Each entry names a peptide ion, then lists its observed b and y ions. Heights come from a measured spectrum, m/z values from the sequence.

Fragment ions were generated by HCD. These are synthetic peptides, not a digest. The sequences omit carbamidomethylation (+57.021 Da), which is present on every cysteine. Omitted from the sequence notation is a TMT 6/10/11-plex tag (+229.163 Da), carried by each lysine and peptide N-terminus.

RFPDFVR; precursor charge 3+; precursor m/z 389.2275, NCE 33
175.119	30	y1+
193.639	24	b1++
211.132	1	y3++
267.173	4	b2++
274.187	10	y2+
315.700	2	b3++
317.171	10	y5++
373.213	100	b4++
386.271	3	b1+
390.706	1	y6++
421.256	56	y3+
446.748	20	b5++
496.282	8	b6++
536.283	24	y4+
633.336	17	y5+
745.419	2	b4+
780.404	3	y6+
892.488	1	b5+

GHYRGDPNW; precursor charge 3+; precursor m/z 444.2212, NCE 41
205.097	11	y1+
212.629	10	b2++
287.192	21	b1+
372.211	13	b4++
400.722	6	b5++
424.251	60	b2+
458.235	100	b6++
506.762	6	b7++
563.783	6	b8++
587.314	14	b3+
800.436	5	b5+

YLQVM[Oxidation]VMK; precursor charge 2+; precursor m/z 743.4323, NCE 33
376.276	65	y1+
393.234	100	b1+
506.318	68	b2+
507.316	61	y2+
606.385	49	y3+
634.376	95	b3+
733.445	64	b4+
753.420	17	y4+
852.488	12	y5+
880.480	13	b5+
979.548	7	b6+
980.547	13	y6+
1093.631	11	y7+
1110.589	6	b7+

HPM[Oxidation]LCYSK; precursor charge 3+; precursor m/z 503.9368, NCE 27
232.645	2	b2++
306.162	70	b3++
313.689	7	y3++
362.704	59	b4++
367.229	95	b1+
376.276	29	y1+
393.704	14	y4++
442.720	63	b5++
450.247	6	y5++
463.308	100	y2+
523.764	2	y6++
524.251	10	b6++
567.767	5	b7++
572.291	83	y7++
611.317	14	b3+
626.371	88	y3+
724.401	12	b4+
786.402	35	y4+
884.432	4	b5+
899.486	18	y5+

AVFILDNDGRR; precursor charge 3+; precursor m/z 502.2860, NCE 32
175.119	17	y1+
194.624	76	y3++
252.138	4	y4++
301.207	8	b1+
309.159	100	y5++
331.220	1	y2+
366.673	7	y6++
388.242	5	y3+
400.276	21	b2+
423.215	7	y7++
479.757	2	y8++
503.268	2	y4+
547.344	61	b3+
553.291	4	y9++
602.825	6	y10++
660.428	49	b4+
665.869	14	b10++
732.338	3	y6+
773.512	8	b5+
845.422	2	y7+
888.539	35	b6+
1002.582	1	b7+
1117.609	15	b8+

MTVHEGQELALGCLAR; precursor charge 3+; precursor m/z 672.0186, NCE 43
175.119	27	y1+
246.156	5	y2+
349.696	39	b4++
359.240	4	y3+
361.211	17	b1+
414.218	26	b5++
442.729	28	b6++
462.258	67	b2+
506.758	20	b7++
519.271	3	y4+
561.327	100	b3+
571.279	18	b8++
576.292	24	y5+
627.821	4	b9++
663.340	2	b10++
689.376	18	y6+
698.386	19	b4+
760.413	29	y7+
827.428	5	b5+
873.497	18	y8+
884.450	4	b6+
1002.540	10	y9+
1012.508	2	b7+
1130.599	2	y10+
1187.620	10	y11+
1316.663	4	y12+

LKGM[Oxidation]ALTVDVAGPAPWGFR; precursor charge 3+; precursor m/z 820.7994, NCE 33
175.119	8	y1+
331.674	8	y5++
343.254	5	b1+
350.760	3	b2++
379.209	3	y3+
415.719	8	y7++
452.788	5	b4++
488.307	13	b5++
544.849	34	b6++
595.373	42	b7++
644.907	21	b8++
662.341	21	y5+
702.420	100	b9++
733.378	3	y6+
751.954	39	b10++
787.473	32	b11++
815.984	18	b12++
830.431	29	y7+
887.452	55	y8+
900.029	5	b14++
958.489	45	y9+
1057.558	21	y10+
1059.572	3	y18++
1172.585	21	y11+
1271.653	8	y12+
1372.701	8	y13+

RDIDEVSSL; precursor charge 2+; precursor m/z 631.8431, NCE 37
132.102	16	y1+
219.134	32	y2+
306.166	5	y3+
365.208	100	b4++
386.271	3	b1+
429.730	89	b5++
479.264	30	b6++
501.298	10	b2+
522.780	34	b7++
566.296	16	b8++
729.409	20	b4+
858.452	25	b5+
957.520	9	b6+
1044.552	4	b7+
1131.584	1	b8+